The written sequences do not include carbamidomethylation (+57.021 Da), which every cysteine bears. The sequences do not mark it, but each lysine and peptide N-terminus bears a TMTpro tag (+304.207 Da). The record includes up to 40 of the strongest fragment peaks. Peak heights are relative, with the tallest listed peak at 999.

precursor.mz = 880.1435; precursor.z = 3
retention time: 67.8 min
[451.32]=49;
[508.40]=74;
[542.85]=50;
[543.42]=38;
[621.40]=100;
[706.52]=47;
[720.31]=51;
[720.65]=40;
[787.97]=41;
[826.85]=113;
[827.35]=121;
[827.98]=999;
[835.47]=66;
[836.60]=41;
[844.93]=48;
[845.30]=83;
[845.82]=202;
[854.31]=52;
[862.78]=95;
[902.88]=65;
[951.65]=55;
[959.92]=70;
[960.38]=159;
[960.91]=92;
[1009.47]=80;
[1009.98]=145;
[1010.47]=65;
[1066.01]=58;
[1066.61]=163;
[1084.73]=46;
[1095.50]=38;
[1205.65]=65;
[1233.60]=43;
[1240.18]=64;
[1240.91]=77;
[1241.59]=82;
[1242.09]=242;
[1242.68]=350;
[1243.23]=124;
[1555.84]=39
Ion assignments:
451.32	y1+ +K
508.40	y2+ +G
621.40	y3+ +L
835.47	y5+ +DV
1084.73	b4+
542.85	b4++
845.30	b10++
960.38	b12++ +DD
1009.98	b13++ +V
1066.01	b14++ +L
1555.84	b9-H2O+
836.60	y5+ 13C
Best match: SMKEPGTAYDDDVLGK [0.99]
PTMs: only the fixed ones; Formula: C97[13C]21H191N21[15N]6O37S; Calculated mass: 2637.4142 Da; Intensity explained: 21%; From protein: Neutral metalloproteinase (KY5_2644, A0A291Q7R8); Location: 249-264; Observed mass: 2637.409 Da; Order not fixed by the main ion series: S1-E4, P5-D10

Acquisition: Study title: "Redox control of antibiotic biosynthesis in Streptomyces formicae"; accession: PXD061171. Species: Streptomyces formicae. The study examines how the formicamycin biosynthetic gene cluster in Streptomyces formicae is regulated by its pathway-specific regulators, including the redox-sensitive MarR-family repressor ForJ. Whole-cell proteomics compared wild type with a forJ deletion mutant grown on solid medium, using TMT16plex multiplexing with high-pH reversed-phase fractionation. Recorded for this sample: material: whole-cell biomass; medium: SFM agar; time: 5 days growth. Digest: trypsin. The instrument in this experiment was Orbitrap Eclipse; ions were fragmented by CID. MS2 resolution: low (0.5 m/z tolerance).